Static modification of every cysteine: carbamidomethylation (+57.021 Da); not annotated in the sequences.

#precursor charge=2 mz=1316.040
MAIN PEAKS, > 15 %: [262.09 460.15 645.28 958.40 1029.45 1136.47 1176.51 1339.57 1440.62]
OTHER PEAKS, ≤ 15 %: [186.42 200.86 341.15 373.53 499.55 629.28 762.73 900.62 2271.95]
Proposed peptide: TCVPSCDQGWTYFAPTDFCYR
Conf.: 0.90
Not ruled out: none close
Modifications: only the fixed ones
Theoretical neutral mass: 2630.0665 Da
Matched intensity: 79%
Backbone bonds with an ion: 7 of 20
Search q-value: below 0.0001
Protein match: C-type lectin domain-containing protein (clec-50, Q9XUL7)
Taxon: Caenorhabditis elegans
Neutral mass: 2630.065 Da
Explained peaks: 645.28 [y4], 958.40 [y7], 1029.45 [y8], 1176.51 [y9], 1339.57 [y10], 1440.62 [y11], 262.09 [b2], 460.15 [PSCD internal]

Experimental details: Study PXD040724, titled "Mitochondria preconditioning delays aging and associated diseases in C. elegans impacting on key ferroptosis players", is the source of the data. The specimen is from Caenorhabditis elegans. Sample details: material: whole worms; extract: tryptic digest of worm lysate. enzyme=trypsin. The peptides were measured on Q Exactive.